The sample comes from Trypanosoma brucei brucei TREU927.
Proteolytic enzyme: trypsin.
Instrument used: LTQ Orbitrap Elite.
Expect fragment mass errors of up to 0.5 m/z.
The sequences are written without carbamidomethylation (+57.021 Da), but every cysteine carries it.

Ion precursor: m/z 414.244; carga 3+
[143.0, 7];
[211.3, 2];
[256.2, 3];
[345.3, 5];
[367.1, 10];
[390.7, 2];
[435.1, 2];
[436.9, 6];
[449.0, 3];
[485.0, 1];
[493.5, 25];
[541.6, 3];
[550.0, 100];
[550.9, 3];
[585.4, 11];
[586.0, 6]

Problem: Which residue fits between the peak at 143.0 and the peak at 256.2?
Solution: gap=113.2; residue=leucine or isoleucine (L/I); residue mass=113.1

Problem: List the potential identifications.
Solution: AALIHYNLGIR
Match probability: 0.99
Other contenders: none found

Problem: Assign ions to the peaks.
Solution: 550.0 [y9++] | 493.5 [y8++] | 585.4 [y10++] | 367.1 [y9+++] | 143.0 [b2] | 436.9 [y7++] | 345.3 [y3] | 256.2 [b3] | 449.0 [b8++]

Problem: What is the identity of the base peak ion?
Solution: m/z 550.0 is assigned as y9++, that is, the last 9 residues (LIHYNLGIR), charge 2+.

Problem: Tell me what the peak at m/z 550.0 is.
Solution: The annotation at m/z 550.0 is y9++, which stands for the last 9 residues (LIHYNLGIR), charge 2+.

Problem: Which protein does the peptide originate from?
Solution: Uncharacterized protein (Tb09.211.0950, Q38E61), residues 477 to 487.

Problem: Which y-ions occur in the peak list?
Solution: y3, y7, y8, y9 and y10.